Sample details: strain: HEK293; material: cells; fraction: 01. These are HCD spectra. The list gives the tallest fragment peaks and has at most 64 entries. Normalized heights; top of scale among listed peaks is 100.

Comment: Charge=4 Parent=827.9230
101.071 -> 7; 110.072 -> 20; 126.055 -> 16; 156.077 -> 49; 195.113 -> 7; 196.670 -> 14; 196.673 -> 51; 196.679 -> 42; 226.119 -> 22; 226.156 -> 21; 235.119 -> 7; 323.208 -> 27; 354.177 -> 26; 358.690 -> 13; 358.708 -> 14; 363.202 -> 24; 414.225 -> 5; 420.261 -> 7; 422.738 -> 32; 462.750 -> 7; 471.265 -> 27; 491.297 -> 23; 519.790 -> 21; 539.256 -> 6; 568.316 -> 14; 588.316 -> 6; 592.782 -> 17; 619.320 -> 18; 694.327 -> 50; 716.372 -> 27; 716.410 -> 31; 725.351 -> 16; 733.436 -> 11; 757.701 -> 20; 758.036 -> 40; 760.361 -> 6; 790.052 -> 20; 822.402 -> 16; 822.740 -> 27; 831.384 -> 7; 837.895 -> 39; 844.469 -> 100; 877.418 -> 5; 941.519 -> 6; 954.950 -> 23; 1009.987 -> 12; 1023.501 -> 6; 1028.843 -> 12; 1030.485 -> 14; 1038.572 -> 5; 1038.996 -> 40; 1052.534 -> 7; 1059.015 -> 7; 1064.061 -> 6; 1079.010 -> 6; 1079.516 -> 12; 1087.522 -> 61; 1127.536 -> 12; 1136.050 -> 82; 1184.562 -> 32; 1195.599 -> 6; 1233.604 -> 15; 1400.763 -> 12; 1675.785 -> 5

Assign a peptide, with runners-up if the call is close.
KPPPAPQQPPPPPAPHPQQHPQQHPQNQAH
Confidence: very high

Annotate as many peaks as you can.
* 101.071 = Q immonium
* 110.072 = H immonium
* 156.077 = y1
* 195.113 = PP internal
* 226.119 = PQ internal
* 226.156 = b2
* 235.119 = PH internal
* 323.208 = b3
* 354.177 = PQQ internal
* 358.708 = b7²⁺
* 363.202 = PPPA internal
* 414.225 = b8-NH3²⁺
* 420.261 = b4
* 422.738 = b8²⁺
* 462.750 = b9-NH3²⁺
* 471.265 = b9²⁺
* 491.297 = b5
* 519.790 = b10²⁺
* 539.256 = PQNQA internal
* 568.316 = b11²⁺
* 588.316 = PPPAPQ internal
* 592.782 = y10²⁺
* 619.320 = PPAPQQ internal
* 694.327 = y6
* 716.410 = b7
* 725.351 = PHPQQH internal
* 757.701 = y20³⁺
* 758.036 = y20³⁺ isotope
* 790.052 = y21³⁺
* 822.402 = y22³⁺
* 822.740 = y22³⁺ isotope
* 831.384 = y7
* 837.895 = y14²⁺
* 844.469 = b8
* 941.519 = b9
* 954.950 = y16²⁺
* 1030.485 = y18-NH3²⁺
* 1038.572 = b10
* 1038.996 = y18²⁺
* 1079.010 = y19-NH3²⁺
* 1079.516 = y19-NH3²⁺ isotope
* 1127.536 = y20-NH3²⁺
* 1136.050 = y20²⁺
* 1184.562 = y10
* 1400.763 = b14

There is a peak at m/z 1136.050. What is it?
Identity of m/z 1136.050: y20²⁺ - the last 20 residues (PPPAPHPQQHPQQHPQNQAH), charge 2+.

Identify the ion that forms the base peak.
Ion b8 is the peak at m/z 844.469: the first 8 residues (KPPPAPQQ), charge 1+.

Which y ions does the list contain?
y1, y6, y7, y10, y14, y16, y18, y20, y21 and y22.